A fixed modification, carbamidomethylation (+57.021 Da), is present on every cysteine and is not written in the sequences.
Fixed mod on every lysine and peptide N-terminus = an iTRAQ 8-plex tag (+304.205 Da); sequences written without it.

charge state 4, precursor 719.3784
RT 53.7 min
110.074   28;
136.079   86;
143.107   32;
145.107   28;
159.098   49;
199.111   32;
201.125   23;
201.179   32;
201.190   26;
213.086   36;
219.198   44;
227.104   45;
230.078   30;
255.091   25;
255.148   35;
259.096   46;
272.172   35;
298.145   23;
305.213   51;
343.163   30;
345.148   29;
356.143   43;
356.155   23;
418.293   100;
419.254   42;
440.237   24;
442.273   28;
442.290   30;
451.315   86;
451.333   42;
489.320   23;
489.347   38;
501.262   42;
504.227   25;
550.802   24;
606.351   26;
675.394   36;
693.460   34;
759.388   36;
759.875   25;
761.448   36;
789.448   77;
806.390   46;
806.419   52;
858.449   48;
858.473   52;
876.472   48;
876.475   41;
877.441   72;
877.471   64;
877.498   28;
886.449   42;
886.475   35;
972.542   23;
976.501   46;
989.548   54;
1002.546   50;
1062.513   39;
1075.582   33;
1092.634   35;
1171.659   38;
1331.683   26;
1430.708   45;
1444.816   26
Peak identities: y2 = 272.172, y4 = 442.273, y7 = 806.419, y8 = 877.441, y9 = 976.501, y10 = 1075.582, y13 = 1430.708, b1 = 418.293, b4 = 675.394, b5 = 789.448, b6 = 876.472, b7 = 989.548, b10 = 1331.683, b11 = 1444.816, y2-NH3 = 255.148, b6-H2O = 858.473, b7-NH3 = 972.542, internal PEE = 356.143, imm(Y) = 136.079, cleaved tag = 305.213
Suggested sequence: LAGENSIIDNLPEEVVANSYGLPR
Est. probability: 90%
Close rivals: nothing close
Modified residues: only the fixed ones | Precursor error: -8.1 ppm | Intensity explained: 38% | Residues whose order the peaks leave open: A2-E4, I8-N10, P12-E14, N18-Y20, G21-L22, P23-R24

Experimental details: The sample comes from Arachis hypogaea. Sample details: run type: fraction series; material: shell; extract: high-pH reversed-phase peptide fraction; itraq channels: mixed treatment conditions. The proteins were cleaved with trypsin. Instrument: TripleTOF 5600.